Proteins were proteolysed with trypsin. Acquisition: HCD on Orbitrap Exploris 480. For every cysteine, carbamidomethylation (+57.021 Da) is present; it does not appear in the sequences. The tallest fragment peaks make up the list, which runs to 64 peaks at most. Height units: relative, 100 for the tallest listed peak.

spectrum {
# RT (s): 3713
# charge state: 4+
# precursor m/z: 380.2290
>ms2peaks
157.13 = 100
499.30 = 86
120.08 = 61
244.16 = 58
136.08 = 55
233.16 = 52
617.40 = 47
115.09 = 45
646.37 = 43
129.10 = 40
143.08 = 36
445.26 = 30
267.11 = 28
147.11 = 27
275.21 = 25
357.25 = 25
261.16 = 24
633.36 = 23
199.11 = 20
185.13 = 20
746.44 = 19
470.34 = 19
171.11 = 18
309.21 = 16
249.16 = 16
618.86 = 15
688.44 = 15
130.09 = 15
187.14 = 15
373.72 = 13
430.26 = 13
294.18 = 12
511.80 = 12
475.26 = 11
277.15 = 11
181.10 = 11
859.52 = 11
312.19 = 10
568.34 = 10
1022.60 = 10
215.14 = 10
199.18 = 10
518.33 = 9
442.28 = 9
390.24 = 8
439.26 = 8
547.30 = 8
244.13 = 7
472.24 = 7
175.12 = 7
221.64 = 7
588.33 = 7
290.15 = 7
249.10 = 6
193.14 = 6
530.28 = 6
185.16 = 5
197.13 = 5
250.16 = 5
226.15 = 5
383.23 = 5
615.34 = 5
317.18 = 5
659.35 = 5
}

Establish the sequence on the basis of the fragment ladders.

The neutral mass of the precursor (m/z 380.2290, 4+) is 1516.887 Da.

y ladder, starting at 19.018 for water plus a proton, read from the C-terminus:
y1 147.11: +128.09 = K
y2 275.21: +128.10 = K
y3 390.24: +115.03 = D
y4 518.33: +128.09 = K
y5 633.36: +115.03 = D
y6 746.44: +113.08 = L/I
y7 859.52: +113.08 = L/I
y8 1022.60: +163.08 = Y
From the last y ion to the whole peptide (MH+): 495.29 = an unread stretch

The b series is read from the N-terminus and starts from a proton (1.007):
b2 185.13: +184.12 = a gap that may be A + L/I (this step gives no order)
b4 383.23: +198.10 = a gap that may be P + T (this step gives no order)

Across the two ladders, b 383.23 to the complement of y 1022.60: 113.07 = L/I

The steps fix [184.12 Da][198.10 Da]LYLLDKDKK, where a mass stands for residues that they leave open. Each L may be isoleucine.

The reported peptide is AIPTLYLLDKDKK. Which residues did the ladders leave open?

AI weighs 184.121, for the gap of 184.12.
PT weighs 198.100, for the gap of 198.10.
Whole peptide: calculated 1516.886 Da, measured 1516.887.

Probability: 99%
Assigned peaks: y1-H2O at 129.10, y1-NH3 at 130.09, Imm-Y at 136.08, y1 at 147.11, a2 at 157.13, b2 at 185.13, y2 at 275.21, internal-IPT-H2O at 294.18, internal-IPT at 312.19, y5++ at 317.18, y6++ at 373.72, b4 at 383.23, y3 at 390.24, y7++ at 430.26, y11+++ at 445.26, internal-LDKD at 472.24, internal-PTLY at 475.26, y8++ at 511.80, y4 at 518.33, y9++ at 568.34, y5-H2O at 615.34, y10++ at 618.86, y5 at 633.36, y6 at 746.44, y7 at 859.52, y8 at 1022.60
Looks chimeric with: AAFILPK/2 at m/z 380.24, with b2 at 143.08, y2 at 244.16, b3 at 290.15, y3 at 357.25, y4 at 470.34, y5 at 617.40, y6 at 688.44